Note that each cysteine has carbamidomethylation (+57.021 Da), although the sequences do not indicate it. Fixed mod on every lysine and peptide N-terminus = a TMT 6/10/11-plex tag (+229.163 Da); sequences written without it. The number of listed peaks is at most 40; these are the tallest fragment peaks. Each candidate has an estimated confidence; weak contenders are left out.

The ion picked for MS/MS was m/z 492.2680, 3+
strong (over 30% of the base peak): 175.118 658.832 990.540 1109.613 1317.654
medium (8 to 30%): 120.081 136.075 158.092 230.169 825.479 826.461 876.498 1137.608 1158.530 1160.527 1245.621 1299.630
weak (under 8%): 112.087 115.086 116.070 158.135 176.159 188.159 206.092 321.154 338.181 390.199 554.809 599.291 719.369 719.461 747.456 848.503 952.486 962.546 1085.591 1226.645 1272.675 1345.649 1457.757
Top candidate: CKENFYR (confidence 99%)
Chemical formula: C60[13C]8H105N15[15N]2O17S
Precursor error: +1.2 ppm
Intensity explained: 51%
Backbone bonds with an ion: 6 of 6
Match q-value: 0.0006
From protein: Laminin subunit gamma-1 (NEMVEDRAFT_v1g119462, A7SIF3)
Protein positions: 364-370
Protein's organism: Nematostella vectensis
Observed mass: 1473.782 Da
Residues the ladder does not order: none
Assignments:
  990.540 b4
  175.118 y1
  1109.613 a5
  136.075 Imm-Y
  230.169 tag ion
  1137.608 b5
  120.081 Imm-F
  876.498 b3
  158.092 y1-NH3
  599.291 y4
  747.456 b2
  962.546 a4
  112.087 Imm-R-NH3
  321.154 y2-NH3
  848.503 a3
  1085.591 y6
  719.461 a2
  390.199 b1
  338.181 y2

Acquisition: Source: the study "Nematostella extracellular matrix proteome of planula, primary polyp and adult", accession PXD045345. Species: Nematostella vectensis. Digestion enzyme: trypsin. Spectrometer: Q Exactive.